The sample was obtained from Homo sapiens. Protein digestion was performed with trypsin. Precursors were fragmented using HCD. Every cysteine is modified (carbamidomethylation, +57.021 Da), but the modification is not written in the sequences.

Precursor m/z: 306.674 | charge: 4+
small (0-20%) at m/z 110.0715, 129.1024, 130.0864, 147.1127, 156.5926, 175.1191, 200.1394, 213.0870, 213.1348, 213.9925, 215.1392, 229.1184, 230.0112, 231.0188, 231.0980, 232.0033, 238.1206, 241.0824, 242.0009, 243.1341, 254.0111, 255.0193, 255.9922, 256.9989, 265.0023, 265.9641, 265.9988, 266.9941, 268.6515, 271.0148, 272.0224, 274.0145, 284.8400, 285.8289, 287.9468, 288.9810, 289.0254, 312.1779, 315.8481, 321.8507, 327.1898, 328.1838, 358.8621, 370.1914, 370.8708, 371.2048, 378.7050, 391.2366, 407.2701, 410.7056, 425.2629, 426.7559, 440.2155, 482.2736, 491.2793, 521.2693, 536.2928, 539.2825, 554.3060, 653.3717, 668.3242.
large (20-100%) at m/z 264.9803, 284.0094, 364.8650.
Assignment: LEEAKVELHR
ID confidence: 99%
Modified residues: none; Chemical formula: C53H90N16O17; Explained intensity: 22%; Source protein: ADP-ribosylation factor-like protein 4D (ARL4D, P49703); Location: 109-118
Assignments:
  110.0715 immonium H
  156.5926 y2^2+
  175.1191 y1
  213.1348 y3^2+
  215.1392 a2
  243.1341 b2
  268.6515 y4-H2O^2+
  284.8400 y7^3+
  312.1779 y2
  327.1898 y5^2+
  370.8708 y9^3+
  391.2366 y6^2+
  425.2629 y3
  426.7559 y7^2+
  482.2736 y8-H2O^2+
  491.2793 y8^2+
  536.2928 y4-H2O
  554.3060 y4
  653.3717 y5